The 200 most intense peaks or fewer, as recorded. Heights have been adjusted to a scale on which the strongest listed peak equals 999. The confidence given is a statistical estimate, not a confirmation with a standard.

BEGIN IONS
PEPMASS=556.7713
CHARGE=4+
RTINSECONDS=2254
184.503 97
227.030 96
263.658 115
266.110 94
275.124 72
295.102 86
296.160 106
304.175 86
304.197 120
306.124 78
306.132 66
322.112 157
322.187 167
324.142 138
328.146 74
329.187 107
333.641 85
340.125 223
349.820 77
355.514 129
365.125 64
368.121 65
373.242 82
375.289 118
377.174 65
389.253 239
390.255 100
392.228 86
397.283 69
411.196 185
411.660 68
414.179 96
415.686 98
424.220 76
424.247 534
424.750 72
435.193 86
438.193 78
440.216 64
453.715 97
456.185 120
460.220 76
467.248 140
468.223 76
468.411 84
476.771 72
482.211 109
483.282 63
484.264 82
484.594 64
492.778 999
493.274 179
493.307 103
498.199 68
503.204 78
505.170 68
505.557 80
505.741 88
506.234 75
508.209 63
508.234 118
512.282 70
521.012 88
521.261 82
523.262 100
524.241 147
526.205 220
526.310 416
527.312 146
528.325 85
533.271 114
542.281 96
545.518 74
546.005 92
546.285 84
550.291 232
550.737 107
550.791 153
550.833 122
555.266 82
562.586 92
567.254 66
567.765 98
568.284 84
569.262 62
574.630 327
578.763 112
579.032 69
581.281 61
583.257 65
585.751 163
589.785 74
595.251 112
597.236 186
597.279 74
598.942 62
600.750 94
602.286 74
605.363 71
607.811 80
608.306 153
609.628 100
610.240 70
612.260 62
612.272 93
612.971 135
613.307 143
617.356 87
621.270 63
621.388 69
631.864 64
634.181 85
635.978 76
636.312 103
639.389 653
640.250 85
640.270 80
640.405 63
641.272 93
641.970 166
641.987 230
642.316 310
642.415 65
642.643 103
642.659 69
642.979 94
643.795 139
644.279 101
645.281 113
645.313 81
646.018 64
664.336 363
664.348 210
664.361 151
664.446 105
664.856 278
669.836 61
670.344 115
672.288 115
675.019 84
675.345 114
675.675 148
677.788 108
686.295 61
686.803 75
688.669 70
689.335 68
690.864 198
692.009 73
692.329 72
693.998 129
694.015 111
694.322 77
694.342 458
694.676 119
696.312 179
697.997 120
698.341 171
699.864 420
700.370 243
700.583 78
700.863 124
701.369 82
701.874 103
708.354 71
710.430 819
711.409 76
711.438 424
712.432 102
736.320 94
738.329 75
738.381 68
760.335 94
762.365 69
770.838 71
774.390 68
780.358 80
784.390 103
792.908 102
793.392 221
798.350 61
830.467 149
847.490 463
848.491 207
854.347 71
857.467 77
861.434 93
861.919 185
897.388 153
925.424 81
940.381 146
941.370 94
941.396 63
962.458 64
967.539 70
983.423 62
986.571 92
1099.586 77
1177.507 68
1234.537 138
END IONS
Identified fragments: 263.658 y4 2+, 322.187 int. HAL, 340.125 int. SDH, 368.121 int. DDH, 389.253 y3, 390.255 y3 13C, 424.247 y7 2+, 424.750 y7 2+ 13C, 484.264 y8-NH3 2+, 492.778 y8 2+, 503.204 b5, 505.557 b13 3+, 505.741 b9 2+, 526.205 int. SDHW, 526.310 y4, 527.312 y4 13C, 550.291 y9 2+, 550.791 y9 2+ 13C, 574.630 y14 3+, 607.811 y10 2+, 612.272 a6, 612.971 y15 3+, 613.307 y15 3+ 13C, 621.388 y5-H2O, 639.389 y5, 640.270 b6, 641.987 y16 3+, 642.316 y16 3+ 13C, 664.348 y11 2+, 664.856 y11 2+ 13C, 690.864 y12-H2O 2+, 694.015 y18 3+, 699.864 y12 2+, 700.370 y12 2+ 13C, 710.430 y6, 711.438 y6 13C, 784.390 y13-NH3 2+, 792.908 y13 2+, 830.467 y7-NH3, 847.490 y7, 848.491 y7 13C, 861.434 y14 2+, 897.388 b8, 962.458 y16 2+, 967.539 y8-NH3, 1099.586 y9
Peptide candidates:
* [Carbamidomethyl]-SGVSDHWALDDHHALHLTR (0.30)
* SGVSDH[Carbamidomethyl]WALDDHHALHLTR (0.15)
* SGVSD[Carbamidomethyl]HWALDDHHALHLTR (0.10)
These differ only in where the modification sits.
Precursor neutral mass: 2223.056 Da

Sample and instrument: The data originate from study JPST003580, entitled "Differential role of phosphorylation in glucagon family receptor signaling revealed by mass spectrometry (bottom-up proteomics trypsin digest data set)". The sample comes from Homo sapiens. Recorded for this sample: strain: FreeStyle 293-F; material: cells; treatment: vehicle (DMSO); time: 10 min. The digestion used trypsin.